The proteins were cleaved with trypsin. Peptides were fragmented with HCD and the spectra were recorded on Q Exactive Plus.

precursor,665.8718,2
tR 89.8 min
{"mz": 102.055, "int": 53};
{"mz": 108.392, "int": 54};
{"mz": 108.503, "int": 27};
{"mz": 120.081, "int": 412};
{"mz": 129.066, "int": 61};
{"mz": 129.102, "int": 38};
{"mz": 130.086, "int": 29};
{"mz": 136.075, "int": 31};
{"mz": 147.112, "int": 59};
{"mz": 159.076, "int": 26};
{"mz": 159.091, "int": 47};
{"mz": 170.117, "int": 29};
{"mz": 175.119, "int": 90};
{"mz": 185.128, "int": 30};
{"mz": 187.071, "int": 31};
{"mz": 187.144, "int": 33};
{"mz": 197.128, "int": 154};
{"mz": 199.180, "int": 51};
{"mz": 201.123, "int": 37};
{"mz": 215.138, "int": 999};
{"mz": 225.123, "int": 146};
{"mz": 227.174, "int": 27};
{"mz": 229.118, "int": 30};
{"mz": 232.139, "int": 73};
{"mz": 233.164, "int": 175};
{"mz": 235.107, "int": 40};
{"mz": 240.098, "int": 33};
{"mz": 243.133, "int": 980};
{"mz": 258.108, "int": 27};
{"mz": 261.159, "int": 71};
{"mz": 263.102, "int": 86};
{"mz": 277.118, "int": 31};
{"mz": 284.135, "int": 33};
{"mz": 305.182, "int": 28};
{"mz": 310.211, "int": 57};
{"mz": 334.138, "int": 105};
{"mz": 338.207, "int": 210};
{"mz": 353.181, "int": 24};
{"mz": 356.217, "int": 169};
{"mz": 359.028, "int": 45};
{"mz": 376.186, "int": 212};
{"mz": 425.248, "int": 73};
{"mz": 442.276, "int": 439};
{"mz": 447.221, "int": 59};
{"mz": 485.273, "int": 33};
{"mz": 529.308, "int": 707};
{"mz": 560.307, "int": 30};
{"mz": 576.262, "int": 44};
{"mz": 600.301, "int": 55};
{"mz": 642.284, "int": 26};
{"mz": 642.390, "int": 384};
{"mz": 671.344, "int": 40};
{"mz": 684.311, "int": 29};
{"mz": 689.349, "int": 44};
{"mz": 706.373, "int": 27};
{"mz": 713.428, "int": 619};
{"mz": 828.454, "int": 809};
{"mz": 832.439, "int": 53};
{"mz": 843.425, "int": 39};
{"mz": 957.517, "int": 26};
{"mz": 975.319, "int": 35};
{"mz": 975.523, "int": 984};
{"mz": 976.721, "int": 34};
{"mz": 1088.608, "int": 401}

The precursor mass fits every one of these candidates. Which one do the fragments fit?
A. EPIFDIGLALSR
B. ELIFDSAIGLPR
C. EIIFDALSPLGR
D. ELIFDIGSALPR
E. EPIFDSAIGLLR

C (EIIFDALSPLGR).

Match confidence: 99%
Annotation: a1+ 102.06; Imm-F 120.08; int. DA-CO 159.08; y1+ 175.12; int. AL 185.13; int. DA 187.07; int. II-CO 199.18; int. LS 201.12; a2+ 215.14; b2-H2O+ 225.12; int. II 227.17; y2+ 232.14; int. IF-CO 233.16; int. FD-CO 235.11; b2+ 243.13; int. IF 261.16; int. FD 263.10; int. FDA 334.14; b3-H2O+ 338.21; b3+ 356.22; int. IFD 376.19; y4-NH3+ 425.25; y4+ 442.28; int. IFDA 447.22; b4-H2O+ 485.27; y5+ 529.31; b5-H2O+ 600.30; y6+ 642.39; b6-H2O+ 671.34; b6+ 689.35; y7+ 713.43; y8+ 828.45; y9-H2O+ 957.52; y9+ 975.52; y10+ 1088.61